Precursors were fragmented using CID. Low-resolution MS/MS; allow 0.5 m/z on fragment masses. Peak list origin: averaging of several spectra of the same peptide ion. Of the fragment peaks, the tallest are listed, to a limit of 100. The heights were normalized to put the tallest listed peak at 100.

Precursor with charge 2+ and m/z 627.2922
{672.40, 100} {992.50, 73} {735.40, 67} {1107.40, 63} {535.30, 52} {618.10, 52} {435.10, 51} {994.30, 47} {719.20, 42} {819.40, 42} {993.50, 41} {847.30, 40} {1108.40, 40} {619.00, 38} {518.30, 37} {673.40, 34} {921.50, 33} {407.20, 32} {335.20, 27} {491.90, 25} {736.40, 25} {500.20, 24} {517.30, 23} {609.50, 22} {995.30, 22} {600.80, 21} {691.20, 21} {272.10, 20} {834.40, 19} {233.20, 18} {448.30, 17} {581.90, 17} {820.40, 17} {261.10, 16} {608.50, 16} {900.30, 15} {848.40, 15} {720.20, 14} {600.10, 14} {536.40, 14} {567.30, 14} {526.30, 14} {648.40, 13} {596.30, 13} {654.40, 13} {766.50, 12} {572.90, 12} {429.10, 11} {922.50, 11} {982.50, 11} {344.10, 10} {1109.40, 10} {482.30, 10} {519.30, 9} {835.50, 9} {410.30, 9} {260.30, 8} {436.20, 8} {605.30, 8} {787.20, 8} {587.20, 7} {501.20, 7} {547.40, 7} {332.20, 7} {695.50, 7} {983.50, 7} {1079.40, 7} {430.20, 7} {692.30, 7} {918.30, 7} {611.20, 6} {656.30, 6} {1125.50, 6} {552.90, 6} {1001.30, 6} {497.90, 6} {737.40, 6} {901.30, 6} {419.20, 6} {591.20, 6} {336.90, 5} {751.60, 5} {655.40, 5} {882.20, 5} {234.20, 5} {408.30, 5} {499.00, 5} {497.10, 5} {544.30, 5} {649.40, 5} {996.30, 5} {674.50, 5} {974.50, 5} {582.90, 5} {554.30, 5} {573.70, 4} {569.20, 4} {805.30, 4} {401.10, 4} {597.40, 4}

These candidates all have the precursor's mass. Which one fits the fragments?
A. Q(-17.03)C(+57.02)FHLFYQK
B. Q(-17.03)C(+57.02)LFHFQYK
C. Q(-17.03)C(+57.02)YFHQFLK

(C)
The b and y ion matches total 9 for A, 8 for B and 18 for C.

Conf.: 99%
Labelled peaks: 260.30 (y2), 272.10 (b2), 407.20 (y3), 408.30 (y3 M+1), 410.30 (y6^2+), 435.10 (b3), 436.20 (b3 M+1), 491.90 (y7^2+), 517.30 (y4-H2O), 535.30 (y4), 536.40 (y4 M+1), 618.10 (prec-H2O^2+), 672.40 (y5), 673.40 (y5 M+1), 691.20 (a5), 719.20 (b5), 720.20 (b5 M+1), 819.40 (y6), 820.40 (y6 M+1), 847.30 (b6), 848.40 (b6 M+1), 982.50 (y7), 983.50 (y7 M+1), 994.30 (b7), 995.30 (b7 M+1), 1079.40 (a8), 1107.40 (b8), 1108.40 (b8 M+1), 1125.50 (y8-NH3)